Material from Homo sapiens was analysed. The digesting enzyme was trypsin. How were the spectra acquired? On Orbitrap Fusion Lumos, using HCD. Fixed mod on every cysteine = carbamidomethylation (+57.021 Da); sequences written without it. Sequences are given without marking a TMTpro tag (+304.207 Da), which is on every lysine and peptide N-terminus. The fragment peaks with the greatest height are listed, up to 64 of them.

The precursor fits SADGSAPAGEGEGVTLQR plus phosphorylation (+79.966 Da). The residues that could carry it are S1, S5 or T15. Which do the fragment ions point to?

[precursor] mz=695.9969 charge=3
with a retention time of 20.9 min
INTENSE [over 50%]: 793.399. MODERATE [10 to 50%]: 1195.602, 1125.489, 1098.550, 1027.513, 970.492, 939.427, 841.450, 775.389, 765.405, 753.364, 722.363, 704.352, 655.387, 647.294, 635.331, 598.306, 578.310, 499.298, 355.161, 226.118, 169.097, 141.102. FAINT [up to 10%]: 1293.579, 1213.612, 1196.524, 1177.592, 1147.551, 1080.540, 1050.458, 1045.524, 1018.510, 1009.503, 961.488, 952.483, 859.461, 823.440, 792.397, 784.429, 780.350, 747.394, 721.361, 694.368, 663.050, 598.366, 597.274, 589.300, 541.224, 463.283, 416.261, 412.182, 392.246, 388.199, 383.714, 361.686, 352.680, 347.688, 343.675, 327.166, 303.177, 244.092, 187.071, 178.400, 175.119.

Modification site T15, peptide SADGSAPAGEGEGVT(+79.97)LQR. b5 at 722.363, b6 at 793.399 and y8 at 939.427: consistent with T15, not with S5. The evidence from b3 at 578.310, b5 at 722.363 and b6 at 793.399 fits T15 and not S1.

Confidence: 99%
Matched peaks:
- int. AP-CO, 141.102
- int. AP, 169.097
- y1, 175.119
- int. AD, 187.071
- int. PAG, 226.118
- int. ADG, 244.092
- y2, 303.177
- int. SAPA, 327.166
- int. PAGE, 355.161
- b1, 392.246
- int. PAGEG, 412.182
- y3, 416.261
- b2, 463.283
- y4-H3PO4, 499.298
- int. PAGEGE, 541.224
- b3, 578.310
- y4, 597.274
- y12-H3PO4++, 598.306
- y5-H3PO4, 598.366
- b4, 635.331
- y12++, 647.294
- y6-H3PO4, 655.387
- a5, 694.368
- b5-H2O, 704.352
- b5, 722.363
- y6, 753.364
- a6, 765.405
- b6-H2O, 775.389
- y7-H3PO4, 784.429
- b6, 793.399
- y8-H3PO4, 841.450
- y8, 939.427
- b8, 961.488
- y9-H3PO4, 970.492
- b9, 1018.510
- y10-H3PO4, 1027.513
- y9-H2O, 1050.458
- y11-H3PO4, 1098.550
- y10, 1125.489
- b10, 1147.551
- y12-H3PO4, 1195.602
- y11, 1196.524
- y12, 1293.579